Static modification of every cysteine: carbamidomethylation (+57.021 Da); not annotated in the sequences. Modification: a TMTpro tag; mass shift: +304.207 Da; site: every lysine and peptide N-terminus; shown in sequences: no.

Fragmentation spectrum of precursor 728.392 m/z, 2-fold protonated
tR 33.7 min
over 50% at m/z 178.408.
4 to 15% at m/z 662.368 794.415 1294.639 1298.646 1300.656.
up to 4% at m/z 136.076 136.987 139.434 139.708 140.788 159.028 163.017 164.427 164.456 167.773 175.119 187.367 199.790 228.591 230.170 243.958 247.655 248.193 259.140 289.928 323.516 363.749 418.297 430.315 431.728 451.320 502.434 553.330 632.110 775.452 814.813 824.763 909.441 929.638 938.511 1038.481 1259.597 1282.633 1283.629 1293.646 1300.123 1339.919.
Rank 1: LEDLYNGATR
Confidence: 90%
Share of listed intensity explained: 14%
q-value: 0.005
Protein: DnaJ homolog subfamily A member 1 (DNAJA1, P31689)
Position in protein: 115-124
Taxon: Homo sapiens
Measured neutral mass: 1454.769 Da
Termini: one end was not made by the enzyme
Peak identities:
mz,ion
136.08,immonium Y
175.12,y1
259.14,y2-NH3
418.30,b1
662.37,b3
775.45,b4
794.42,y7
909.44,y8
938.51,b5
1038.48,y9

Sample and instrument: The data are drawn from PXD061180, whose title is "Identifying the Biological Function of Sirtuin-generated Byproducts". The biological source of the sample is Homo sapiens. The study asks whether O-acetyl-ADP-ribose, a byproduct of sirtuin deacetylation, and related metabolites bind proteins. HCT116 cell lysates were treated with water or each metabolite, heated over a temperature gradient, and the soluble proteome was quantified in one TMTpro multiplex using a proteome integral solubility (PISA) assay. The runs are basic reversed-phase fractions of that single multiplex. Recorded for this sample: strain: HCT116; material: cell lysate; extract: soluble fraction after 48-58 °C heat gradient; multiplexed treatments: water control, O-acetyl-ADP-ribose, ADP-ribose, nicotinamide, NAD, AMP (1 mM each). Enzyme: trypsin. Fragment spectra were generated by HCD and measured on Orbitrap Fusion Lumos.